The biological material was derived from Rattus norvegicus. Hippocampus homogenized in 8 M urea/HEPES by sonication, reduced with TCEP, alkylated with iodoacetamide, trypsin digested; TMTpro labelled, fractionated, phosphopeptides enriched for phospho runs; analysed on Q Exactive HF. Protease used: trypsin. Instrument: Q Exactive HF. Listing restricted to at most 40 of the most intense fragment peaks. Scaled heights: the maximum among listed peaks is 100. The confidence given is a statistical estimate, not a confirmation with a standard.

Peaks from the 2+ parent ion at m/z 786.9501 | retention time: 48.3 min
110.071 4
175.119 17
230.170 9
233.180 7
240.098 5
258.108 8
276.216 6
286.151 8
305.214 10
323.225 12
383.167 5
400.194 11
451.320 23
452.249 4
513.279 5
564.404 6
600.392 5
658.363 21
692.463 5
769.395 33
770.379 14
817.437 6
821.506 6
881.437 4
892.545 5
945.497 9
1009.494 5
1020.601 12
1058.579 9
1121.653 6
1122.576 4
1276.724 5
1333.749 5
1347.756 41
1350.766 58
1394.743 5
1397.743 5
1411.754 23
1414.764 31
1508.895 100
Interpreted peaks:
y1 +K(tmtpro): 451.320
y2 +I: 564.404
y3 +Q: 692.463
y4 +E: 821.506
y5 +A: 892.545
y7 +GA: 1020.601
y8 +T: 1121.653
b1 +(tmtpro)-M(ox): 452.249
b6: 881.437
b7 +Q: 1009.494
b8 +I: 1122.576
b6-CH4SO: 817.437
b7-CH4SO: 945.497
b8-CH4SO: 1058.579
tag ion: 305.214
Best candidate: (tmtpro)-M(ox)TGAAEQIK(tmtpro)
Probability correct: 0.90
Competing matches: n/a
Modifications: a TMTpro tag on the N-terminus, oxidation on M1 and a TMTpro tag on K9 | Monoisotopic mass: 1571.8838 Da | Mass error: +1.2 ppm | Intensity explained: 21% | Bonds covered: 7 of 8 | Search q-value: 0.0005 | Measured neutral mass: 1571.886 Da | Cleavage: one end was not made by the enzyme | Residues the ladder does not order: G3-A4